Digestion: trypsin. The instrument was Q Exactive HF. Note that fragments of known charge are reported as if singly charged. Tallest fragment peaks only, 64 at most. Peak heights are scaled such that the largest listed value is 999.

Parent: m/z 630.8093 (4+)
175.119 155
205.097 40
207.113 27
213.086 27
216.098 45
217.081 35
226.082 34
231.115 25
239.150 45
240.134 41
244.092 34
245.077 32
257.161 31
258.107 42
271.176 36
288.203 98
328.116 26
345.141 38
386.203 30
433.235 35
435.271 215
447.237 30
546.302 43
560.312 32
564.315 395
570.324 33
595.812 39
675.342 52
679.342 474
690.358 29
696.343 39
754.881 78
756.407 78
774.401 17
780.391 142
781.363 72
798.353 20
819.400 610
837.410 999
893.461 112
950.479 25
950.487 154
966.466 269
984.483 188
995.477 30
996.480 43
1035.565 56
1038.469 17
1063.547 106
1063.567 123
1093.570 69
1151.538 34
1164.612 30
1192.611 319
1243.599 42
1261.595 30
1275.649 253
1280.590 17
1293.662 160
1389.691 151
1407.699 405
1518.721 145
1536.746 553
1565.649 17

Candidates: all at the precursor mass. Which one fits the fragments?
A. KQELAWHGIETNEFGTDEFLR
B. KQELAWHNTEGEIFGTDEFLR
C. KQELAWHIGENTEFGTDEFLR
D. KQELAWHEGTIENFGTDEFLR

A
Matched b and y ion counts: 20 for A, 15 for B, 18 for C and 16 for D.

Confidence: 0.99
What each peak is:
- y1, 175.12
- y2, 288.20
- y3, 435.27
- y4, 564.32
- y5, 679.34
- y6, 780.39
- y7, 837.41
- y8, 984.48
- b2, 257.16
- b3, 386.20
- b5, 570.32
- b6, 756.41
- b7, 893.46
- b7++, 447.24
- b8, 950.49
- b9, 1063.57
- b10, 1192.61
- b11, 1293.66
- b12, 1407.70
- b13, 1536.75
- y2-NH3, 271.18
- y4-H2O, 546.30
- y7-H2O, 819.40
- y8-H2O, 966.47
- b2-H2O, 239.15
- b2-NH3, 240.13
- b11-H2O, 1275.65
- b12-H2O, 1389.69
- a10, 1164.61
- internal FG, 205.10
- internal TN, 216.10
- internal TD, 217.08
- internal NE-H2O, 226.08
- internal NE, 244.09
- internal DE, 245.08
- internal QE, 258.11
- internal ETN, 345.14